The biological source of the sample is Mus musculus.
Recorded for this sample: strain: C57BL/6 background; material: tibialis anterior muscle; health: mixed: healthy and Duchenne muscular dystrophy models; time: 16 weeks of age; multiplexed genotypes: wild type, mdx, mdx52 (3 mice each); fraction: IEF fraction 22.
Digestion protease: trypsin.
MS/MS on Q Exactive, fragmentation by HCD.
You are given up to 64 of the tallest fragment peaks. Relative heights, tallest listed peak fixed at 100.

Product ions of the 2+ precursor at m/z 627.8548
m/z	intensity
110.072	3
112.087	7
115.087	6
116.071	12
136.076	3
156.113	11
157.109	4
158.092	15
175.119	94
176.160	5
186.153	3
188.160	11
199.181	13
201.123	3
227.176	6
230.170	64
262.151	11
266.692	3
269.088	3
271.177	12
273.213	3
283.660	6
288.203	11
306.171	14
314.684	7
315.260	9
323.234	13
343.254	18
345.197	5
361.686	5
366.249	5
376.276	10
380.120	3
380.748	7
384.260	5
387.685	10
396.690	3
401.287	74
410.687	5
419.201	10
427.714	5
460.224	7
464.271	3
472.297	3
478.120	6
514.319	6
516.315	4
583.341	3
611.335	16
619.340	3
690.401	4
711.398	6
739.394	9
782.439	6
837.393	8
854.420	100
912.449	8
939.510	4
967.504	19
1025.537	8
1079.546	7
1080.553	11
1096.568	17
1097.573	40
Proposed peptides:
* (+229.16)-LD(-18.01)GNQDLIR [highly likely]
Molecular formula: C51[13C]4H92N15[15N]O17 | Calculated monoisotopic mass: 1253.6931 Da | Precursor mass error: +1.6 ppm | Share of listed intensity explained: 63% | Bonds covered: 6 of 8 | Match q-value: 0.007 | Measured neutral mass: 1253.695 Da | Order not fixed by the main ion series: D2-N4
Peak identities: 854.420 = b6 | 175.119 = y1 | 401.287 = y3 | 230.170 = whole tag | 967.504 = b7 | 343.254 = b1 | 611.335 = b4 | 158.092 = y1-NH3 | 199.181 = LI-CO internal | 271.177 = y2-NH3 | 288.203 = y2 | 315.260 = a1 | 739.394 = b5 | 837.393 = b6-NH3 | 912.449 = y8 | 112.087 = imm R-NH3 | 227.176 = LI internal | 711.398 = a5 | 384.260 = y3-NH3 | 939.510 = a7 | 157.109 = y1-H2O | 516.315 = y4 | 583.341 = a4 | 619.340 = parent-NH3²⁺ | 269.088 = D(-18.01)GN internal